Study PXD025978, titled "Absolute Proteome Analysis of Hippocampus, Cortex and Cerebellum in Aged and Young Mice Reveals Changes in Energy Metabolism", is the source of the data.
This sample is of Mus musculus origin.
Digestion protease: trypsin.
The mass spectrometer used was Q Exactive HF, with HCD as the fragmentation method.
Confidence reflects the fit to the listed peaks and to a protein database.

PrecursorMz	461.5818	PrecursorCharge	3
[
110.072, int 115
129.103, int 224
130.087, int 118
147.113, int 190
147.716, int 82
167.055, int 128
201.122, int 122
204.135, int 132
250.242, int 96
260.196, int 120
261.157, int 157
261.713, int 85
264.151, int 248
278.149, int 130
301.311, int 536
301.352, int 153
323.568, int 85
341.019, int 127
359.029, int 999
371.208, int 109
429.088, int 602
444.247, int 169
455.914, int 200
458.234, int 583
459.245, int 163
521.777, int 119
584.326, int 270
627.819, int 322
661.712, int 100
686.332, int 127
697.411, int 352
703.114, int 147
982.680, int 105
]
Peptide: RVDSPMLSRHGK - very strong
Mods: none
Chemical formula: C57H99N21O17S
Calculated mass: 1381.7249 Da
Backbone bonds with an ion: 8 of 11
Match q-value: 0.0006
Protein: Serine/threonine-protein kinase BRSK1 (Brsk1, Q5RJI5)
Location: 381-392
Stretches of unproven order: R1-D3, S8-R9
Assigned peaks: 110.072 -> imm. H, 129.103 -> y1-H2O, 130.087 -> y1-NH3, 147.113 -> y1, 204.135 -> y2, 278.149 -> b5²⁺, 371.208 -> b3, 455.914 -> p-NH3³⁺, 458.234 -> b4, 521.777 -> b9²⁺, 584.326 -> y5, 686.332 -> b6, 697.411 -> y6